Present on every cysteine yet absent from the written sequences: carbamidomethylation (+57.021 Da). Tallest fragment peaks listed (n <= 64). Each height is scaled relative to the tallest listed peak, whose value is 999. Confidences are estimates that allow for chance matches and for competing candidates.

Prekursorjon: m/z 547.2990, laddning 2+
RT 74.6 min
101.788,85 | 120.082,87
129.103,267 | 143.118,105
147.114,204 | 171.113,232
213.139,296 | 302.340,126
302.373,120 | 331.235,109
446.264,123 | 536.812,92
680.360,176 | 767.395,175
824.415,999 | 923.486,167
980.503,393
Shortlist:
- LGVGSSFDALK [high, 99%]
Precursor error: +1.8 ppm
Matched intensity: 81%
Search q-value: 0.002
Precursor neutral mass: 1092.583 Da
Termini: one end was not made by the enzyme
Residues the ladder does not order: S6-F7, A9-L10
What each peak is:
101.788,85 unknown | 120.082,87 imm(F)
129.103,267 y1-18 | 143.118,105 a2
147.114,204 y1 | 171.113,232 b2
213.139,296 unknown | 302.340,126 unknown
302.373,120 unknown | 331.235,109 y3
446.264,123 y4 | 536.812,92 unknown
680.360,176 y6 | 767.395,175 y7
824.415,999 y8 | 923.486,167 y9
980.503,393 y10

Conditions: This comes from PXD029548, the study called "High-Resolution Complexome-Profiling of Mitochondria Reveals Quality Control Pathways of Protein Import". The analysed material came from Saccharomyces cerevisiae. For digestion, trypsin was used. These spectra were measured on Orbitrap Exploris 480.